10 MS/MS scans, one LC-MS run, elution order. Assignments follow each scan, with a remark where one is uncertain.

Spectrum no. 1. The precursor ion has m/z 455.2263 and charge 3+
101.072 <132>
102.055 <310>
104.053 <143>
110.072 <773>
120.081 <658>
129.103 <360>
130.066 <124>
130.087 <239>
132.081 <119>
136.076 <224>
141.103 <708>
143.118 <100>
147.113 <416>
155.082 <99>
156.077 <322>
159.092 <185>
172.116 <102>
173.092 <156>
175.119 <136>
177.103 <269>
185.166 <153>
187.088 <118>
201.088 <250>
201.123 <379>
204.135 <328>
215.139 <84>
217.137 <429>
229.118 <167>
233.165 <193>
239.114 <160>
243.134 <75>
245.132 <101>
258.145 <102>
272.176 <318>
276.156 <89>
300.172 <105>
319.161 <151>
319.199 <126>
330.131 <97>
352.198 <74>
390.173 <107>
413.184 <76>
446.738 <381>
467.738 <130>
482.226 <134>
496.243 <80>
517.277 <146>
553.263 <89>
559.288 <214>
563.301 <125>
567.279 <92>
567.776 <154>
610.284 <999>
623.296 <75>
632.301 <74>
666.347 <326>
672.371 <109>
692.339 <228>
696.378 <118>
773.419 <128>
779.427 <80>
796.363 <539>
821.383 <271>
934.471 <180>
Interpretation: VEAELEEMERK isolated at M+1
Match confidence: strong
Close rivals: none in contention
Calculated mass: 1361.6497 Da
Peak identities:
101.072 <132> <?>
102.055 <310> <imm(E)>
104.053 <143> <imm(M)>
110.072 <773> <?>
120.081 <658> <?>
129.103 <360> <y1-H2O>
130.066 <124> <?>
130.087 <239> <y1-NH3>
132.081 <119> <?>
136.076 <224> <?>
141.103 <708> <?>
143.118 <100> <?>
147.113 <416> <y1>
155.082 <99> <?>
156.077 <322> <?>
159.092 <185> <?>
172.116 <102> <?>
173.092 <156> <?>
175.119 <136> <?>
177.103 <269> <?>
185.166 <153> <?>
187.088 <118> <?>
201.088 <250> <?>
201.123 <379> <a2>
204.135 <328> <?>
215.139 <84> <?>
217.137 <429> <?>
229.118 <167> <b2>
233.165 <193> <?>
239.114 <160> <?>
243.134 <75> <?>
245.132 <101> <?>
258.145 <102> <?>
272.176 <318> <?>
276.156 <89> <?>
300.172 <105> <?>
319.161 <151> <?>
319.199 <126> <?>
330.131 <97> <?>
352.198 <74> <?>
390.173 <107> <?>
413.184 <76> <?>
446.738 <381> <?>
467.738 <130> <y7++>
482.226 <134> <?>
496.243 <80> <?>
517.277 <146> <?>
553.263 <89> <?>
559.288 <214> <?>
563.301 <125> <y4>
567.279 <92> <?>
567.776 <154> <y9++>
610.284 <999> <?>
623.296 <75> <y10-H2O++>
632.301 <74> <y10++>
666.347 <326> <?>
672.371 <109> <?>
692.339 <228> <y5>
696.378 <118> <?>
773.419 <128> <?>
779.427 <80> <?>
796.363 <539> <?>
821.383 <271> <y6>
934.471 <180> <y7>

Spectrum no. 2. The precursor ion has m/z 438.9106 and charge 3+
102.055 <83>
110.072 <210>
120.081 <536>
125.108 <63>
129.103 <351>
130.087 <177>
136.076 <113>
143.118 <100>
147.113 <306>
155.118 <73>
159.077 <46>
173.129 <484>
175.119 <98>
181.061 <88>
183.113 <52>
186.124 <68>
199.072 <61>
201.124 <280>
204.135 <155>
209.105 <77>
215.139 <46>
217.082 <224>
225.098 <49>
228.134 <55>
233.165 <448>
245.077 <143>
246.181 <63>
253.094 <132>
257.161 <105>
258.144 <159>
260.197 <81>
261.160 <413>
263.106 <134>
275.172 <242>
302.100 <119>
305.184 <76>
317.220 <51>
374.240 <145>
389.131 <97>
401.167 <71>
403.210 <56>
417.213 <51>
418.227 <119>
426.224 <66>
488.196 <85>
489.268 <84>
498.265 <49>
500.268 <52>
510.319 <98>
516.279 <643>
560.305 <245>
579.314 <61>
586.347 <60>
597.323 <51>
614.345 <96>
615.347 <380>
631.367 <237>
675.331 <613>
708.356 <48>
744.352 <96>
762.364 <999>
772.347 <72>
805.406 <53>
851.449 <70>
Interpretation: K[Carbamidomethyl]RPAPEDFLGK
Match confidence: moderate
Close rivals: none in contention
Peak identities:
102.055 <83> <imm(E)>
110.072 <210> <?>
120.081 <536> <imm(F)>
125.108 <63> <?>
129.103 <351> <y1-H2O>
130.087 <177> <y1-NH3>
136.076 <113> <?>
143.118 <100> <?>
147.113 <306> <y1>
155.118 <73> <?>
159.077 <46> <?>
173.129 <484> <?>
175.119 <98> <?>
181.061 <88> <?>
183.113 <52> <?>
186.124 <68> <y2-H2O>
199.072 <61> <?>
201.124 <280> <?>
204.135 <155> <y2>
209.105 <77> <?>
215.139 <46> <?>
217.082 <224> <?>
225.098 <49> <?>
228.134 <55> <?>
233.165 <448> <?>
245.077 <143> <?>
246.181 <63> <?>
253.094 <132> <?>
257.161 <105> <?>
258.144 <159> <?>
260.197 <81> <?>
261.160 <413> <?>
263.106 <134> <?>
275.172 <242> <?>
302.100 <119> <?>
305.184 <76> <?>
317.220 <51> <y3>
374.240 <145> <?>
389.131 <97> <?>
401.167 <71> <?>
403.210 <56> <y7++>
417.213 <51> <b7-H2O++>
418.227 <119> <?>
426.224 <66> <b7++>
488.196 <85> <?>
489.268 <84> <?>
498.265 <49> <?>
500.268 <52> <?>
510.319 <98> <b4>
516.279 <643> <?>
560.305 <245> <?>
579.314 <61> <y5>
586.347 <60> <?>
597.323 <51> <?>
614.345 <96> <?>
615.347 <380> <?>
631.367 <237> <?>
675.331 <613> <?>
708.356 <48> <y6>
744.352 <96> <?>
762.364 <999> <?>
772.347 <72> <?>
805.406 <53> <y7>
851.449 <70> <b7>

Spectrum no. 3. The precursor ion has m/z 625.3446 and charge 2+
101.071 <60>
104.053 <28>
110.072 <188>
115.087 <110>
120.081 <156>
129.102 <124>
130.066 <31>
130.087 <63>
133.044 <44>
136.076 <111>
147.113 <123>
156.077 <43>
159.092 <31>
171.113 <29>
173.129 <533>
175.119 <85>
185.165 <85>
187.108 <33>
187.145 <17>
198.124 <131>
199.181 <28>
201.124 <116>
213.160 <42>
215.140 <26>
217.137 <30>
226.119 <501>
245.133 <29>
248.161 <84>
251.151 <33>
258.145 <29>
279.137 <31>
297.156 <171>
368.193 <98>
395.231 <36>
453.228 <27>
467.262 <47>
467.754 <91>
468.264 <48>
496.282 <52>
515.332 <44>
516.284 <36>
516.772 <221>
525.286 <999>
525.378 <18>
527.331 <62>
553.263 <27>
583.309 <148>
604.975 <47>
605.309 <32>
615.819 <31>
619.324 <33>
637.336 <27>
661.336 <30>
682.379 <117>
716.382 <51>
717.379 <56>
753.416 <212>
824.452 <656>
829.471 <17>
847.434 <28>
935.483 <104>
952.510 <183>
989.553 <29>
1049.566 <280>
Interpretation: SIPQAAVSTFTK
Match confidence: very strong
Close rivals: none in contention
Calculated mass: 1248.6714 Da
Source protein: Marker of proliferation Ki-67 (MKI67, A0A8V0XI12)
Peak identities:
101.071 <60> <imm(Q)>
104.053 <28> <?>
110.072 <188> <?>
115.087 <110> <?>
120.081 <156> <imm(F)>
129.102 <124> <y1-H2O>
130.066 <31> <?>
130.087 <63> <y1-NH3>
133.044 <44> <?>
136.076 <111> <?>
147.113 <123> <y1>
156.077 <43> <?>
159.092 <31> <?>
171.113 <29> <int AV>
173.129 <533> <a2>
175.119 <85> <?>
185.165 <85> <?>
187.108 <33> <int VS>
187.145 <17> <?>
198.124 <131> <int PQ-CO>
199.181 <28> <?>
201.124 <116> <b2>
213.160 <42> <?>
215.140 <26> <?>
217.137 <30> <?>
226.119 <501> <int PQ>
245.133 <29> <?>
248.161 <84> <y2>
251.151 <33> <?>
258.145 <29> <int AVS>
279.137 <31> <?>
297.156 <171> <int PQA>
368.193 <98> <int PQAA>
395.231 <36> <y3>
453.228 <27> <?>
467.262 <47> <int PQAAV>
467.754 <91> <y9-H2O++>
468.264 <48> <?>
496.282 <52> <y4>
515.332 <44> <?>
516.284 <36> <y10-H2O++>
516.772 <221> <y10-NH3++>
525.286 <999> <y10++>
525.378 <18> <?>
527.331 <62> <?>
553.263 <27> <?>
583.309 <148> <y5>
604.975 <47> <?>
605.309 <32> <?>
615.819 <31> <?>
619.324 <33> <?>
637.336 <27> <?>
661.336 <30> <?>
682.379 <117> <y6>
716.382 <51> <?>
717.379 <56> <?>
753.416 <212> <y7>
824.452 <656> <y8>
829.471 <17> <?>
847.434 <28> <?>
935.483 <104> <y9-NH3>
952.510 <183> <y9>
989.553 <29> <?>
1049.566 <280> <y10>

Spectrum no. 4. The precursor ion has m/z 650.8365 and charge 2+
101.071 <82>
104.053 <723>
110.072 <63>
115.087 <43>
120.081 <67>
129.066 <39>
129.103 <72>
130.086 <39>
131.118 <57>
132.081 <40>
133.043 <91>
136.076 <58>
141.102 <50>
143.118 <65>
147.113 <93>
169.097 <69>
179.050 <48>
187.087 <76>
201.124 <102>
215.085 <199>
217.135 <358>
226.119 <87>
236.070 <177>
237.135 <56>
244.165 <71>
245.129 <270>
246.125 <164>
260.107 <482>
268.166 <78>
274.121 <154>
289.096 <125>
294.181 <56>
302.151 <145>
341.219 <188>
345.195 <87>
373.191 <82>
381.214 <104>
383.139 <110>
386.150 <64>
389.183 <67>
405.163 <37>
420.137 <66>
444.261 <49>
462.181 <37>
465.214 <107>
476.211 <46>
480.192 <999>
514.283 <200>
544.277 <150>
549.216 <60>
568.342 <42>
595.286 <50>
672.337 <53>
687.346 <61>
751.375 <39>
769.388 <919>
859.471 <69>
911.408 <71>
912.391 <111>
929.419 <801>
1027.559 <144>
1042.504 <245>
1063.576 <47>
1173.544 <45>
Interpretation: SWPAYQGGLPPK
Match confidence: moderate
Close rivals: none in contention
Peak identities:
101.071 <82> <imm(Q)>
104.053 <723> <?>
110.072 <63> <?>
115.087 <43> <?>
120.081 <67> <?>
129.066 <39> <?>
129.103 <72> <y1-H2O>
130.086 <39> <y1-NH3>
131.118 <57> <?>
132.081 <40> <?>
133.043 <91> <?>
136.076 <58> <imm(Y)>
141.102 <50> <?>
143.118 <65> <?>
147.113 <93> <y1>
169.097 <69> <?>
179.050 <48> <?>
187.087 <76> <?>
201.124 <102> <?>
215.085 <199> <?>
217.135 <358> <?>
226.119 <87> <?>
236.070 <177> <?>
237.135 <56> <?>
244.165 <71> <y2>
245.129 <270> <?>
246.125 <164> <a2>
260.107 <482> <?>
268.166 <78> <?>
274.121 <154> <b2>
289.096 <125> <?>
294.181 <56> <?>
302.151 <145> <?>
341.219 <188> <y3>
345.195 <87> <?>
373.191 <82> <?>
381.214 <104> <?>
383.139 <110> <?>
386.150 <64> <?>
389.183 <67> <?>
405.163 <37> <?>
420.137 <66> <?>
444.261 <49> <?>
462.181 <37> <?>
465.214 <107> <?>
476.211 <46> <?>
480.192 <999> <?>
514.283 <200> <y10++>
544.277 <150> <?>
549.216 <60> <?>
568.342 <42> <y6>
595.286 <50> <?>
672.337 <53> <?>
687.346 <61> <?>
751.375 <39> <?>
769.388 <919> <?>
859.471 <69> <y8>
911.408 <71> <?>
912.391 <111> <?>
929.419 <801> <?>
1027.559 <144> <y10>
1042.504 <245> <?>
1063.576 <47> <?>
1173.544 <45> <?>

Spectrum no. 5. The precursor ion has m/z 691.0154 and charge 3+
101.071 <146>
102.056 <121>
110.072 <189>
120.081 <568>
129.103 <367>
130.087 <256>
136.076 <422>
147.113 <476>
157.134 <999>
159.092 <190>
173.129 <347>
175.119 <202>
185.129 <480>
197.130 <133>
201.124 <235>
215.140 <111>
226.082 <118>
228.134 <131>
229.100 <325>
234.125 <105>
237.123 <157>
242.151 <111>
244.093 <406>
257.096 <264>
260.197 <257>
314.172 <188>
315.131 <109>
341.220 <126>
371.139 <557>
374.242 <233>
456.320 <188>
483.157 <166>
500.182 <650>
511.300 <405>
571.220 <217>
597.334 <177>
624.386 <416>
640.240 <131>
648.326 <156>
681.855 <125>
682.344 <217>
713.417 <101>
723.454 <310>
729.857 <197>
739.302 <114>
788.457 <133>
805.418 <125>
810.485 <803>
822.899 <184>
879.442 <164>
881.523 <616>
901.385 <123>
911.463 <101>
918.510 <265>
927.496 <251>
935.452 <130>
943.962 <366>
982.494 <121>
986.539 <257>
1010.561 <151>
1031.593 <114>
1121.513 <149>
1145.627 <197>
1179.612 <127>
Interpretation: AIELWYH[Carbamidomethyl]DPAC[Carbamidomethyl]TTPVLK
Match confidence: moderate
Close rivals: AIELWYHD[Carbamidomethyl]PAC[Carbamidomethyl]TTPVLK, very weak
The doubt is over which residue is modified.
Peak identities, taking the likeliest candidate:
101.071 <146> <?>
102.056 <121> <imm(E)>
110.072 <189> <imm(H)>
120.081 <568> <?>
129.103 <367> <y1-H2O>
130.087 <256> <y1-NH3>
136.076 <422> <imm(Y)>
147.113 <476> <y1>
157.134 <999> <a2>
159.092 <190> <imm(W)>
173.129 <347> <?>
175.119 <202> <?>
185.129 <480> <b2>
197.130 <133> <?>
201.124 <235> <?>
215.140 <111> <?>
226.082 <118> <?>
228.134 <131> <?>
229.100 <325> <?>
234.125 <105> <?>
237.123 <157> <?>
242.151 <111> <?>
244.093 <406> <?>
257.096 <264> <?>
260.197 <257> <y2>
314.172 <188> <b3>
315.131 <109> <?>
341.220 <126> <?>
371.139 <557> <?>
374.242 <233> <?>
456.320 <188> <y4>
483.157 <166> <?>
500.182 <650> <?>
511.300 <405> <?>
571.220 <217> <?>
597.334 <177> <?>
624.386 <416> <?>
640.240 <131> <?>
648.326 <156> <y11++>
681.855 <125> <?>
682.344 <217> <?>
713.417 <101> <?>
723.454 <310> <?>
729.857 <197> <y12++>
739.302 <114> <?>
788.457 <133> <?>
805.418 <125> <?>
810.485 <803> <?>
822.899 <184> <y13++>
879.442 <164> <y14++>
881.523 <616> <?>
901.385 <123> <?>
911.463 <101> <?>
918.510 <265> <?>
927.496 <251> <?>
935.452 <130> <y15-NH3++>
943.962 <366> <y15++>
982.494 <121> <?>
986.539 <257> <y9>
1010.561 <151> <?>
1031.593 <114> <?>
1121.513 <149> <?>
1145.627 <197> <?>
1179.612 <127> <?>

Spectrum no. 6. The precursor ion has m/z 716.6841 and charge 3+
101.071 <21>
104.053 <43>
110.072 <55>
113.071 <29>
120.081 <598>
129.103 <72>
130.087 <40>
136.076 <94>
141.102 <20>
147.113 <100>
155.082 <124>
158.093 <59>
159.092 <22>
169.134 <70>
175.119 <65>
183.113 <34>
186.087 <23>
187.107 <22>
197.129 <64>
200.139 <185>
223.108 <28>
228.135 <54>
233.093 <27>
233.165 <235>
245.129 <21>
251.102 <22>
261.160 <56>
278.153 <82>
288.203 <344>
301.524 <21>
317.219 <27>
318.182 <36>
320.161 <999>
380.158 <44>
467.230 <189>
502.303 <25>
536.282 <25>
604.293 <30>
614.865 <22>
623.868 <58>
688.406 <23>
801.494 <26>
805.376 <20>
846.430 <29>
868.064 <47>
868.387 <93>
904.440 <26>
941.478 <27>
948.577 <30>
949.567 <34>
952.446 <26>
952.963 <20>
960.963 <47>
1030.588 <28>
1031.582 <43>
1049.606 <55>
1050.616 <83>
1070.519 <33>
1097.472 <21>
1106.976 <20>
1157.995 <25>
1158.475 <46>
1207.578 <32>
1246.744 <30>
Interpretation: NINDSMYNSHLNISLDGLK
Match confidence: weak
Close rivals: none in contention
Peak identities:
101.071 <21> <?>
104.053 <43> <imm(M)>
110.072 <55> <imm(H)>
113.071 <29> <?>
120.081 <598> <?>
129.103 <72> <y1-H2O>
130.087 <40> <y1-NH3>
136.076 <94> <imm(Y)>
141.102 <20> <?>
147.113 <100> <y1>
155.082 <124> <?>
158.093 <59> <?>
159.092 <22> <?>
169.134 <70> <?>
175.119 <65> <?>
183.113 <34> <?>
186.087 <23> <?>
187.107 <22> <?>
197.129 <64> <?>
200.139 <185> <a2>
223.108 <28> <?>
228.135 <54> <b2>
233.093 <27> <?>
233.165 <235> <?>
245.129 <21> <?>
251.102 <22> <?>
261.160 <56> <?>
278.153 <82> <?>
288.203 <344> <?>
301.524 <21> <?>
317.219 <27> <y3>
318.182 <36> <?>
320.161 <999> <?>
380.158 <44> <?>
467.230 <189> <?>
502.303 <25> <?>
536.282 <25> <?>
604.293 <30> <?>
614.865 <22> <?>
623.868 <58> <?>
688.406 <23> <?>
801.494 <26> <?>
805.376 <20> <?>
846.430 <29> <y15++>
868.064 <47> <?>
868.387 <93> <?>
904.440 <26> <?>
941.478 <27> <?>
948.577 <30> <?>
949.567 <34> <?>
952.446 <26> <y17-NH3++>
952.963 <20> <?>
960.963 <47> <y17++>
1030.588 <28> <?>
1031.582 <43> <?>
1049.606 <55> <?>
1050.616 <83> <?>
1070.519 <33> <?>
1097.472 <21> <?>
1106.976 <20> <?>
1157.995 <25> <?>
1158.475 <46> <b10-H2O>
1207.578 <32> <?>
1246.744 <30> <?>

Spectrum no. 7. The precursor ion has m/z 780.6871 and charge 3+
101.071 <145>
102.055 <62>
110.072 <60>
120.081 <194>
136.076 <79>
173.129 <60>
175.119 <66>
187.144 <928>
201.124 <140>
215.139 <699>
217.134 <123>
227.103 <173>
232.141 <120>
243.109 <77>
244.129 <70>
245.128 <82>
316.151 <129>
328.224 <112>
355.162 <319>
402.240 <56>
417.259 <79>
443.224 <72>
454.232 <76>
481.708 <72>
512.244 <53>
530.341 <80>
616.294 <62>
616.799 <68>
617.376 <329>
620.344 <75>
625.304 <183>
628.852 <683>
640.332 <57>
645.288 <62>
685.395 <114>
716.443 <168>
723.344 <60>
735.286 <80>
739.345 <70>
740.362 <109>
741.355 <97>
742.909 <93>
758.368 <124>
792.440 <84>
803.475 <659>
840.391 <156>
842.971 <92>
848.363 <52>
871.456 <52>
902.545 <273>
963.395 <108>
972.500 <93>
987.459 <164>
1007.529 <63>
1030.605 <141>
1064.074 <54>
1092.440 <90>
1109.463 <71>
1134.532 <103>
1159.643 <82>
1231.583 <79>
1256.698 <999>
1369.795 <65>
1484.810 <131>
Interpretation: QWGHNELDEPFFTNPSMYK
Match confidence: strong
Close rivals: none in contention
Calculated mass: 2339.0317 Da
Source protein: 2-oxoadipate dehydrogenase complex component E1 (DHTKD1, A0A8V0XQ19)
Peak identities:
101.071 <145> <a1>
102.055 <62> <imm(E)>
110.072 <60> <imm(H)>
120.081 <194> <imm(F)>
136.076 <79> <imm(Y)>
173.129 <60> <?>
175.119 <66> <?>
187.144 <928> <?>
201.124 <140> <?>
215.139 <699> <?>
217.134 <123> <?>
227.103 <173> <?>
232.141 <120> <?>
243.109 <77> <?>
244.129 <70> <?>
245.128 <82> <?>
316.151 <129> <?>
328.224 <112> <?>
355.162 <319> <?>
402.240 <56> <?>
417.259 <79> <?>
443.224 <72> <?>
454.232 <76> <?>
481.708 <72> <b8-H2O++>
512.244 <53> <?>
530.341 <80> <?>
616.294 <62> <y10++>
616.799 <68> <y10++ M+1>
617.376 <329> <?>
620.344 <75> <?>
625.304 <183> <y5>
628.852 <683> <?>
640.332 <57> <?>
645.288 <62> <?>
685.395 <114> <?>
716.443 <168> <?>
723.344 <60> <?>
735.286 <80> <b6-NH3>
739.345 <70> <y6>
740.362 <109> <?>
741.355 <97> <?>
742.909 <93> <?>
758.368 <124> <?>
792.440 <84> <?>
803.475 <659> <?>
840.391 <156> <y7>
842.971 <92> <?>
848.363 <52> <b7-NH3>
871.456 <52> <?>
902.545 <273> <?>
963.395 <108> <b8-NH3>
972.500 <93> <?>
987.459 <164> <y8>
1007.529 <63> <?>
1030.605 <141> <?>
1064.074 <54> <?>
1092.440 <90> <b9-NH3>
1109.463 <71> <b9>
1134.532 <103> <y9>
1159.643 <82> <?>
1231.583 <79> <y10>
1256.698 <999> <?>
1369.795 <65> <?>
1484.810 <131> <?>

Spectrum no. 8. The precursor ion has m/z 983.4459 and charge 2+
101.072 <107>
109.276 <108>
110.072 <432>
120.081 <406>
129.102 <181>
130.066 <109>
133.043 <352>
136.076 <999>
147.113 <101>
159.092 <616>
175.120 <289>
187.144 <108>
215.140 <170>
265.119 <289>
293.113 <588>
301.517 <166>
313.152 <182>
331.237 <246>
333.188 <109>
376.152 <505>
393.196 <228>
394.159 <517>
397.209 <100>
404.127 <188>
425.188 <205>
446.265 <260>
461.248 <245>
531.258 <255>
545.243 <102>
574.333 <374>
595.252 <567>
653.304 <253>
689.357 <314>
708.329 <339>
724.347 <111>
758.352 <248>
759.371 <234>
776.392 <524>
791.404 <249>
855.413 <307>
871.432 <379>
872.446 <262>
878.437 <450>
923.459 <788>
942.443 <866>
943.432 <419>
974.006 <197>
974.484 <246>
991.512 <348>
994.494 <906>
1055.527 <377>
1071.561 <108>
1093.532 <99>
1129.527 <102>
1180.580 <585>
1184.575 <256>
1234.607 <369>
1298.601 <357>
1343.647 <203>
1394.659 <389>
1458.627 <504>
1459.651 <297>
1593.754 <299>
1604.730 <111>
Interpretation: YETLC[Carbamidomethyl]NELSFLSDAM[Oxidation]R isolated at M+1
Match confidence: very strong
Close rivals: none in contention
Calculated mass: 1963.8656 Da
Source protein: AMP deaminase (AMPD3, A0A8V0ZAB9)
Peak identities:
101.072 <107> <?>
109.276 <108> <?>
110.072 <432> <?>
120.081 <406> <imm(F)>
129.102 <181> <?>
130.066 <109> <?>
133.043 <352> <imm(C(cam))>
136.076 <999> <imm(Y)>
147.113 <101> <?>
159.092 <616> <?>
175.120 <289> <y1>
187.144 <108> <?>
215.140 <170> <?>
265.119 <289> <a2>
293.113 <588> <b2>
301.517 <166> <?>
313.152 <182> <?>
331.237 <246> <?>
333.188 <109> <?>
376.152 <505> <b3-H2O>
393.196 <228> <y3>
394.159 <517> <b3>
397.209 <100> <?>
404.127 <188> <int C[Carbamidomethyl]NE>
425.188 <205> <?>
446.265 <260> <?>
461.248 <245> <?>
531.258 <255> <y5-CH4SO>
545.243 <102> <?>
574.333 <374> <?>
595.252 <567> <y5>
653.304 <253> <?>
689.357 <314> <?>
708.329 <339> <y6>
724.347 <111> <?>
758.352 <248> <?>
759.371 <234> <?>
776.392 <524> <?>
791.404 <249> <y7-CH4SO>
855.413 <307> <y7>
871.432 <379> <?>
872.446 <262> <?>
878.437 <450> <y8-CH4SO>
923.459 <788> <?>
942.443 <866> <y8>
943.432 <419> <?>
974.006 <197> <?>
974.484 <246> <?>
991.512 <348> <?>
994.494 <906> <?>
1055.527 <377> <y9>
1071.561 <108> <?>
1093.532 <99> <?>
1129.527 <102> <?>
1180.580 <585> <?>
1184.575 <256> <y10>
1234.607 <369> <y11-CH4SO>
1298.601 <357> <y11>
1343.647 <203> <?>
1394.659 <389> <?>
1458.627 <504> <y12>
1459.651 <297> <?>
1593.754 <299> <?>
1604.730 <111> <?>

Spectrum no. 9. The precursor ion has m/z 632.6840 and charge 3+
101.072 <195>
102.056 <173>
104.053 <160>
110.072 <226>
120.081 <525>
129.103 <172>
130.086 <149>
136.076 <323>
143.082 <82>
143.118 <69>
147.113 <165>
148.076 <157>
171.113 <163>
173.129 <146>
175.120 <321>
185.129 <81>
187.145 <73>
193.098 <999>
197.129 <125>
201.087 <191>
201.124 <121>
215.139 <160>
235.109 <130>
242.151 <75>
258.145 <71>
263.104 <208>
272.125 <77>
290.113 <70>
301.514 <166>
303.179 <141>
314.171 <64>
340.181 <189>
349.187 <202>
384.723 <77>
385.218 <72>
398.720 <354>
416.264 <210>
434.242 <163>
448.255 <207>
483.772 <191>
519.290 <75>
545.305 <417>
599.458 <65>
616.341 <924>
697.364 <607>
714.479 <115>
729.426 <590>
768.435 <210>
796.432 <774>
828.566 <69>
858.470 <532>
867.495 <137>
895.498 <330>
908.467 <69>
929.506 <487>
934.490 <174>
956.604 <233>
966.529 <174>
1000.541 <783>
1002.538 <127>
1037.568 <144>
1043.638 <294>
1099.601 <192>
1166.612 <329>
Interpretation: LRDPSQVVAAELAELQR isolated at M+1
Match confidence: very strong
Close rivals: none in contention
Calculated mass: 1894.0272 Da
Source protein: EH domain binding protein 1 like 1 (EHBP1L1, A0A8V0X7Z0)
Peak identities:
101.072 <195> <imm(Q)>
102.056 <173> <imm(E)>
104.053 <160> <?>
110.072 <226> <?>
120.081 <525> <?>
129.103 <172> <?>
130.086 <149> <?>
136.076 <323> <?>
143.082 <82> <int AA>
143.118 <69> <int VA-CO>
147.113 <165> <?>
148.076 <157> <?>
171.113 <163> <int VA>
173.129 <146> <?>
175.120 <321> <y1>
185.129 <81> <int LA>
187.145 <73> <?>
193.098 <999> <?>
197.129 <125> <?>
201.087 <191> <int AE>
201.124 <121> <?>
215.139 <160> <?>
235.109 <130> <?>
242.151 <75> <int LQ>
258.145 <71> <?>
263.104 <208> <?>
272.125 <77> <int AAE>
290.113 <70> <?>
301.514 <166> <?>
303.179 <141> <y2>
314.171 <64> <int AEL>
340.181 <189> <b6-H2O++>
349.187 <202> <b6++>
384.723 <77> <?>
385.218 <72> <b3>
398.720 <354> <b7++>
416.264 <210> <y3>
434.242 <163> <?>
448.255 <207> <b8++>
483.772 <191> <b9++>
519.290 <75> <b10++>
545.305 <417> <y4>
599.458 <65> <?>
616.341 <924> <y5>
697.364 <607> <b6>
714.479 <115> <?>
729.426 <590> <y6>
768.435 <210> <a7>
796.432 <774> <b7>
828.566 <69> <?>
858.470 <532> <y7>
867.495 <137> <?>
895.498 <330> <b8>
908.467 <69> <?>
929.506 <487> <y8>
934.490 <174> <?>
956.604 <233> <?>
966.529 <174> <b9>
1000.541 <783> <y9>
1002.538 <127> <?>
1037.568 <144> <b10>
1043.638 <294> <?>
1099.601 <192> <y10>
1166.612 <329> <b11>

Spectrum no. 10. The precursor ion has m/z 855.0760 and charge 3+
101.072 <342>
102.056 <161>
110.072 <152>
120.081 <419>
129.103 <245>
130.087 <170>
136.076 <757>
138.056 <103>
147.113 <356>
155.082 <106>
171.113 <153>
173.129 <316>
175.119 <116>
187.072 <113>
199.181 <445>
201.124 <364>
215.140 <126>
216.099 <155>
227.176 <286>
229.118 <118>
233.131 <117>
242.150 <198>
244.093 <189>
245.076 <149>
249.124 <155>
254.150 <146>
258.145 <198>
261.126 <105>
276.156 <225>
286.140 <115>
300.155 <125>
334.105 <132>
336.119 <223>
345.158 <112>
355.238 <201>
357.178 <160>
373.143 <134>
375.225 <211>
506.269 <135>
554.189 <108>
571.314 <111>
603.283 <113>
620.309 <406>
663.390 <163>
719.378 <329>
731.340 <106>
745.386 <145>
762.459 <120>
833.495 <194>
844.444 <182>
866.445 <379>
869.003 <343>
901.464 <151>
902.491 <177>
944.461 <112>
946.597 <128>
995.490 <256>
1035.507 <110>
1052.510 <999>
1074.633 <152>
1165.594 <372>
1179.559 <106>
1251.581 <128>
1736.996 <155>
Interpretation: ILQSSSEVGYDAM[Oxidation]LGEFVNMVEK isolated at M+1
Match confidence: very strong
Close rivals: none in contention
Calculated mass: 2561.2029 Da
Source protein: 60 kDa heat shock protein, mitochondrial (HSPD1, Q5ZL72)
Peak identities:
101.072 <342> <imm(Q)>
102.056 <161> <imm(E)>
110.072 <152> <?>
120.081 <419> <imm(F)>
129.103 <245> <y1-H2O>
130.087 <170> <y1-NH3>
136.076 <757> <imm(Y)>
138.056 <103> <?>
147.113 <356> <y1>
155.082 <106> <?>
171.113 <153> <int LG>
173.129 <316> <?>
175.119 <116> <?>
187.072 <113> <int DA>
199.181 <445> <a2>
201.124 <364> <int EV-CO>
215.140 <126> <?>
216.099 <155> <int QS>
227.176 <286> <b2>
229.118 <118> <int EV>
233.131 <117> <int M[Oxidation]L-CO>
242.150 <198> <int LQ>
244.093 <189> <?>
245.076 <149> <?>
249.124 <155> <?>
254.150 <146> <?>
258.145 <198> <y2-H2O>
261.126 <105> <int M[Oxidation]L>
276.156 <225> <y2>
286.140 <115> <int EVG>
300.155 <125> <int LGE>
334.105 <132> <int DAM[Oxidation]>
336.119 <223> <int GYD>
345.158 <112> <int VNM>
355.238 <201> <b3>
357.178 <160> <?>
373.143 <134> <?>
375.225 <211> <y3>
506.269 <135> <y4>
554.189 <108> <?>
571.314 <111> <?>
603.283 <113> <y5-NH3>
620.309 <406> <y5>
663.390 <163> <?>
719.378 <329> <y6>
731.340 <106> <?>
745.386 <145> <?>
762.459 <120> <?>
833.495 <194> <?>
844.444 <182> <b8>
866.445 <379> <y7>
869.003 <343> <?>
901.464 <151> <b9>
902.491 <177> <?>
944.461 <112> <?>
946.597 <128> <?>
995.490 <256> <y8>
1035.507 <110> <?>
1052.510 <999> <y9>
1074.633 <152> <?>
1165.594 <372> <y10>
1179.559 <106> <b11>
1251.581 <128> <?>
1736.996 <155> <?>

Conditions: Sample details: organism: Gallus gallus; fraction: high-pH fraction 7. Cleaved with trypsin. Mass spectrometer: Q Exactive. Fragmentation method: HCD.